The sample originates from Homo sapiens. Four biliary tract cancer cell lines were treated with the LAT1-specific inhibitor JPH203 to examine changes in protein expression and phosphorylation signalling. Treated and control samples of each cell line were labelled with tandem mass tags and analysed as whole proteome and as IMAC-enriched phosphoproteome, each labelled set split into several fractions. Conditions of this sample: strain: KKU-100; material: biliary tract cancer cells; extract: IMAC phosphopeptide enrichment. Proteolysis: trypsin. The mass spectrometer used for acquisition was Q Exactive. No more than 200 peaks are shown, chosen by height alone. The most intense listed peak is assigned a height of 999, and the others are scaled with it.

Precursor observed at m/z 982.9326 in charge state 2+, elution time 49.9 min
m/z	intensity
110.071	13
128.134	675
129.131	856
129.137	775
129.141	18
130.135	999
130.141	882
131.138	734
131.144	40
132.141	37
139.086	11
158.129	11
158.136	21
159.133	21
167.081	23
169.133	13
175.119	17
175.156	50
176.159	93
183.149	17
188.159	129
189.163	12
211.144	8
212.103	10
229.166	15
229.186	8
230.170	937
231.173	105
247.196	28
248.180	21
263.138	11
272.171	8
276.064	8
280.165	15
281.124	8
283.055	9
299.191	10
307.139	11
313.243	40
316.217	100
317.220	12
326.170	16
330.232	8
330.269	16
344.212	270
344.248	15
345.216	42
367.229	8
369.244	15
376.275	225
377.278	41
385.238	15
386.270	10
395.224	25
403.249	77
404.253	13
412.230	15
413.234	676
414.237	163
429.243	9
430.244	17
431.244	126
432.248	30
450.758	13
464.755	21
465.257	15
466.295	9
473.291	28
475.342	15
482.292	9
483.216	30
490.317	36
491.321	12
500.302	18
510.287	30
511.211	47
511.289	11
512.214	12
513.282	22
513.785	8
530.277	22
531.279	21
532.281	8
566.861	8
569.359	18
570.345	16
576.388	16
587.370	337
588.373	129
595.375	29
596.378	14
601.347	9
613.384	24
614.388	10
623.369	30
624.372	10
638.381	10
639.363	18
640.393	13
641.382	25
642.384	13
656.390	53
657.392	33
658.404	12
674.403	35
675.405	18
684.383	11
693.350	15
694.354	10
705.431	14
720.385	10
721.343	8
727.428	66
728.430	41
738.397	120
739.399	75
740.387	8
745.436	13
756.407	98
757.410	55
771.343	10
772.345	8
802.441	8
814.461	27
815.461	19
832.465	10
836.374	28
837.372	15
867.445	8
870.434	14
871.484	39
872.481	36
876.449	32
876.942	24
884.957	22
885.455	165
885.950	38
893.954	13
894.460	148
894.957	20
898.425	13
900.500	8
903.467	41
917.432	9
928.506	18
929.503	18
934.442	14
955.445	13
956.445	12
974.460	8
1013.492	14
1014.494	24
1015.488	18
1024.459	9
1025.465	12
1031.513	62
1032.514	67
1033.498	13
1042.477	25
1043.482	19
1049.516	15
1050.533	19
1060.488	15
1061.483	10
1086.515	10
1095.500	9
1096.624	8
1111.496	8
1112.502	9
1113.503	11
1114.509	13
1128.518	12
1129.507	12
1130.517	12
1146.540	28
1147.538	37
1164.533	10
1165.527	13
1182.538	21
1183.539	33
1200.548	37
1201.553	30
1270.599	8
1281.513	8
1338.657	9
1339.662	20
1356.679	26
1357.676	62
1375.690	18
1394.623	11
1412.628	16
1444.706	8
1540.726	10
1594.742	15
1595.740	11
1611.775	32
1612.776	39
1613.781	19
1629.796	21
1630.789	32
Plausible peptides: {"(+229.16)-NS(+79.97)PLDC(+57.02)GSAS(+79.97)PNK(+229.16)": 0.75, "(+229.16)-NS(+79.97)PLDC(+57.02)GS(+79.97)ASPNK(+229.16)": 0.25}
Identified fragments (top candidate):
* 376.275 = y1+
* 490.317 = y2+
* 587.370 = y3+
* 344.212 = b1+
* 511.211 = b2+
* 721.343 = b4+
* 836.374 = b5+
* 473.291 = y2-NH3+
* 569.359 = y3-H2O+
* 570.345 = y3-NH3+
* 656.390 = y4-H3PO4+
* 727.428 = y5-H3PO4+
* 814.461 = y6-H3PO4+
* 871.484 = y7-H3PO4+
* 1031.513 = y8-H3PO4+
* 1146.540 = y9-H3PO4+
* 1356.679 = y11-H3PO4+
* 413.234 = b2-H3PO4+
* 510.287 = b3-H3PO4+
* 623.369 = b4-H3PO4+
* 738.397 = b5-H3PO4+
* 898.425 = b6-H3PO4+
* 955.445 = b7-H3PO4+
* 1042.477 = b8-H3PO4+
* 316.217 = a1+
* 483.216 = a2+
* 693.350 = a4+
* 183.149 = int PL-CO
* 211.144 = int PL
* 212.103 = int PN
* 276.064 = int DC(+57.02)
* 326.170 = int PLD
* 230.170 = whole tag
* 128.134 = tag reporter
* 129.131 = tag reporter
* 129.137 = tag reporter
* 129.141 = tag reporter
* 130.135 = tag reporter
* 130.141 = tag reporter
* 131.138 = tag reporter
* 131.144 = tag reporter
* 132.141 = tag reporter isotope
* 231.173 = whole tag isotope
* 317.220 = a1+ isotope
* 345.216 = b1+ isotope
* 377.278 = y1+ isotope
* 414.237 = b2-H3PO4+ isotope
* 491.321 = y2+ isotope
* 511.289 = b3-H3PO4+ isotope
* 512.214 = b2+ isotope
* 588.373 = y3+ isotope
* 624.372 = b4-H3PO4+ isotope
* 657.392 = y4-H3PO4+ isotope
* 694.354 = a4+ isotope
* 728.430 = y5-H3PO4+ isotope
* 739.399 = b5-H3PO4+ isotope
* 815.461 = y6-H3PO4+ isotope
* 837.372 = b5+ isotope
* 872.481 = y7-H3PO4+ isotope
* 956.445 = b7-H3PO4+ isotope
* 1032.514 = y8-H3PO4+ isotope
* 1043.482 = b8-H3PO4+ isotope
* 1147.538 = y9-H3PO4+ isotope